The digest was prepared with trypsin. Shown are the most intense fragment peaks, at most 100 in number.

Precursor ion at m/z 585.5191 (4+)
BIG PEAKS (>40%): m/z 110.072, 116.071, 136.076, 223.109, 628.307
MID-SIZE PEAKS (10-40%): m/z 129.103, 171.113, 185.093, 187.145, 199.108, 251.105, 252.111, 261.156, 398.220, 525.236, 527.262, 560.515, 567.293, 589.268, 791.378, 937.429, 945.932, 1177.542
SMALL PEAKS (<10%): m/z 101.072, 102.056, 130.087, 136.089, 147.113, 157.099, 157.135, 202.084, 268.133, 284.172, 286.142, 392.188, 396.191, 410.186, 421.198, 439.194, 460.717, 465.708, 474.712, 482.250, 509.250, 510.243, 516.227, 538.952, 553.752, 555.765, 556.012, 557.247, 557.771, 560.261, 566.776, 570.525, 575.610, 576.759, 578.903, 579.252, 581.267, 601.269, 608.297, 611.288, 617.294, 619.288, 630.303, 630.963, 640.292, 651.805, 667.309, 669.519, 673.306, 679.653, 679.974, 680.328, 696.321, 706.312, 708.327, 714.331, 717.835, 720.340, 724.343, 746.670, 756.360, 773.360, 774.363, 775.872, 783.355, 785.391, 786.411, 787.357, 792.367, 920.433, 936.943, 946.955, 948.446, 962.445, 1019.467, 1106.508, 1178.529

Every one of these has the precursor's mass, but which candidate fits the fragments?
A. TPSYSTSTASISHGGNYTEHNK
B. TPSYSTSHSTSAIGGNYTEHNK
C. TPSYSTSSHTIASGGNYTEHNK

C, that is, TPSYSTSSHTIASGGNYTEHNK. Compare the matched b and y ions: 16 for A, 20 for B and 25 for C.

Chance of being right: 99%
What each peak is:
- imm E, 102.06
- imm H, 110.07
- y(1)-H2O, 129.10
- y(1)-NH3, 130.09
- imm Y, 136.08
- y(1), 147.11
- PS-CO internal, 157.10
- a(2), 171.11
- PS internal, 185.09
- b(2), 199.11
- SGG internal, 202.08
- SY-CO internal, 223.11
- SY internal, 251.11
- HN internal, 252.11
- y(2), 261.16
- b(3)-H2O, 268.13
- b(3), 286.14
- y(6)^2, 396.19
- y(3), 398.22
- b(9)-H2O^2, 465.71
- b(9)^2, 474.71
- y(4)-H2O, 509.25
- y(14)^3, 510.24
- b(10)-H2O^2, 516.23
- b(10)^2, 525.24
- y(4), 527.26
- y(10)^2, 553.75
- y(21)^4, 560.26
- y(21)^4+i, 560.52
- p-NH3^4, 581.27
- y(11)^2, 589.27
- b(12)-H2O^2, 608.30
- y(5)-NH3, 611.29
- b(12)^2, 617.29
- b(6)-H2O, 619.29
- y(5), 628.31
- y(18)^3, 630.96
- b(13)-H2O^2, 651.81
- b(14)-H2O^2, 680.33
- y(13)^2, 696.32
- b(7)-H2O, 706.31
- y(20)^3, 714.33
- b(15)^2, 717.84
- y(21)^3, 746.67
- y(14)-NH3^2, 756.36
- y(6)-H2O, 773.36
- y(6)-NH3, 774.36
- y(6), 791.38
- y(18)-H2O^2, 936.94
- y(18)-NH3^2, 937.43
- y(18)^2, 945.93
- y(8), 962.45
- y(9), 1019.47
- y(10), 1106.51
- y(11), 1177.54